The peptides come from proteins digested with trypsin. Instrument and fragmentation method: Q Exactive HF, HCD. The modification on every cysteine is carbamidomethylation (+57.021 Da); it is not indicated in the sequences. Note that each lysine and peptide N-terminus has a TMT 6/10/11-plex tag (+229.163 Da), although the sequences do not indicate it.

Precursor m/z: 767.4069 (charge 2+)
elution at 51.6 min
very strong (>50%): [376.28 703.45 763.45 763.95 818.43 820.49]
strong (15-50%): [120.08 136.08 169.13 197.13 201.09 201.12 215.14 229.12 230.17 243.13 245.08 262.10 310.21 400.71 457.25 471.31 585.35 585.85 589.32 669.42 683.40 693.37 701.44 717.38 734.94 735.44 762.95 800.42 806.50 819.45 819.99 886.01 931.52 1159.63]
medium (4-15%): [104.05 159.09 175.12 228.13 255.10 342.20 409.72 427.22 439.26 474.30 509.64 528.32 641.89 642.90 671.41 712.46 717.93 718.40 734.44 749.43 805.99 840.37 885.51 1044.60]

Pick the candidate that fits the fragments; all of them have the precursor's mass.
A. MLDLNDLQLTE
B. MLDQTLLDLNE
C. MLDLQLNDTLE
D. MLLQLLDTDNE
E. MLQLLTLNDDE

B, that is, MLDQTLLDLNE.

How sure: very high, 99%
Fragment matches: 104.05 [immonium M]; 230.17 [whole tag]; 245.08 [y2-NH3]; 262.10 [y2]; 342.20 [int LLD]; 474.30 [b2]; 589.32 [b3]; 717.38 [b4]; 800.42 [b5-H2O]; 818.43 [b5]; 931.52 [b6]; 1044.60 [b7]; 1159.63 [b8]